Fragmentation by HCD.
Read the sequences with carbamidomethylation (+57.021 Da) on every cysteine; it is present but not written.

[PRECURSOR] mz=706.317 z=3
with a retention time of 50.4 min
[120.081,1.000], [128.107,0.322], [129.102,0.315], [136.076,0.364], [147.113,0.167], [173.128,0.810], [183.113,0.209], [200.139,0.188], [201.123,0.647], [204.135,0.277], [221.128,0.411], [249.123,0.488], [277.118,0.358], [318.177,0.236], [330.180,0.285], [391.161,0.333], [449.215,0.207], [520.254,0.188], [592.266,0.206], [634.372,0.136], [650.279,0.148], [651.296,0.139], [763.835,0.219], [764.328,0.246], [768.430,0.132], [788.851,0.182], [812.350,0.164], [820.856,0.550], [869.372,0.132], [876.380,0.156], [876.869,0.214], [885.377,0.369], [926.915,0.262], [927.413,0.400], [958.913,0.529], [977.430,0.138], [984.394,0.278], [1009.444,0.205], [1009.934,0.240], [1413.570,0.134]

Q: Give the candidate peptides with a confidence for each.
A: VTFENIDDAKDAM(ox)MAMNGK
Certainty: 95%
Alternatives: none

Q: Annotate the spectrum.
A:
120.081	imm F
129.102	y1-H2O
147.113	y1
173.128	a2
183.113	b2-H2O
200.139	int. AK
201.123	b2
204.135	y2
221.128	int. TF-CO
249.123	int. TF
277.118	int. FE
318.177	y3
330.180	b3-H2O
391.161	int. FEN
449.215	y4
520.254	y5
592.266	y11 2+
651.296	y6
763.835	y14 2+
812.350	y15-NH3 2+
820.856	y15 2+
869.372	y8
876.380	y16-H2O 2+
876.869	y16-NH3 2+
885.377	y16 2+
926.915	y17-CH4SO 2+
927.413	y17-CH4SO 2+ isotope
958.913	y17 2+
984.394	y9
1009.444	y18 2+
1413.570	y13